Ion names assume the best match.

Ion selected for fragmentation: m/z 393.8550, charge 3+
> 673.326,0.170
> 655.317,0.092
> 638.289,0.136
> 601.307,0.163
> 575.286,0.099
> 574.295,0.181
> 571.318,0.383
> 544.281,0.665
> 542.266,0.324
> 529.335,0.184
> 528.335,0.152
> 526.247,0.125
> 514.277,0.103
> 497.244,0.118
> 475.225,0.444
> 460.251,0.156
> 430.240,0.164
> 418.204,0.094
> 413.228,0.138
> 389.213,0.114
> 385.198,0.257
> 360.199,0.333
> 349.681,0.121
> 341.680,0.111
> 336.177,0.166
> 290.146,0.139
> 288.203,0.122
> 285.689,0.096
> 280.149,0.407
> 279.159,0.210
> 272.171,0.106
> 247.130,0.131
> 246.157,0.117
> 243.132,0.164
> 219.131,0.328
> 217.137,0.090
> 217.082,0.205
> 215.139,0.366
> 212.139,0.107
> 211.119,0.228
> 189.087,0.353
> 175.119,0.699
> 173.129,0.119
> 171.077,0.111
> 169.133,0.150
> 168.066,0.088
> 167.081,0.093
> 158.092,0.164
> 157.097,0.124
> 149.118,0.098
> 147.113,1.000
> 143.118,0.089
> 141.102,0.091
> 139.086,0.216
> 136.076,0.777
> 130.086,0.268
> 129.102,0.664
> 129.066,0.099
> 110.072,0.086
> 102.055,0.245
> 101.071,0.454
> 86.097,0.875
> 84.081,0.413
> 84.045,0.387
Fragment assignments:
ion	m/z
y1 +R	175.119
y2 +A	246.157
y3 +N	360.199
y4 +D	475.225
y5 +Y	638.289
y8++ +RQE	526.247
b1 +[+57.0215]-A	129.066
b3 +RQ	413.228
b4 +E	542.266
y1-NH3	158.092
a1	101.071
Imm-E-H2O	84.045
Imm-E	102.055
Imm-Y	136.076
Rank 1: [+57.0215]-ARQEYDNAR
Estimated confidence: 0.60
Could also be: ARQE[+57.0215]YDNAR (confidence 0.10)
The fragments leave the site open.

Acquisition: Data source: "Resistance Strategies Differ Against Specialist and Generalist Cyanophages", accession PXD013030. Sample conditions: organism: Synechococcus; treatment: cyanophage infection. Proteolysis was carried out with trypsin. Fragmentation was carried out by HCD, with Q Exactive as the instrument.